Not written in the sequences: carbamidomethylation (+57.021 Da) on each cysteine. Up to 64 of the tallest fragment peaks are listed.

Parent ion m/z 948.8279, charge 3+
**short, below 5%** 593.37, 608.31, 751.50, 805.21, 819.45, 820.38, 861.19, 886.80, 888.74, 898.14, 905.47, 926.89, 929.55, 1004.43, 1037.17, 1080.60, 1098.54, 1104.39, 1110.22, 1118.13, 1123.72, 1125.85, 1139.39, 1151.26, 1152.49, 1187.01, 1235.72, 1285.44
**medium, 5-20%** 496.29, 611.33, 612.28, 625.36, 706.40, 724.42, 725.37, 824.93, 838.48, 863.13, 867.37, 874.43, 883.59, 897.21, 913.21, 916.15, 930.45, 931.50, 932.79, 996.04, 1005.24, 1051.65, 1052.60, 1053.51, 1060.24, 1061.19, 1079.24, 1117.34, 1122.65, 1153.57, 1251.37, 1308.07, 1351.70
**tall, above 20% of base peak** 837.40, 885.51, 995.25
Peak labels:
y4 496.29
y5 611.33
y6 724.42
y9 1051.65
y10 1122.65
y11 1235.72
b6 625.36
b10 1080.60
b13 1351.70
b20^2 1061.19
y6-H2O 706.40
y7 or b8 837.40
y5 iso1 612.28
y6 iso1 725.37
y9 iso1 1052.60
y10 iso1 1123.72
Top candidate: IINIGNPDNEASIEELATLLLDSFDK, probability 55% / IINIGNPDNEASIQELATLLLDSFDK via the M+1 peak, probability 35%
More than one peptide fits the precursor and some of the fragments.
Precursor neutral mass: 2843.462 Da

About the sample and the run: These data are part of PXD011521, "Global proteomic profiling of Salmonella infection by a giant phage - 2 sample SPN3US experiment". Digestion of the proteins employed trypsin. MS instrument: LTQ Orbitrap Velos. Fragment m/z values are accurate only to about 0.5.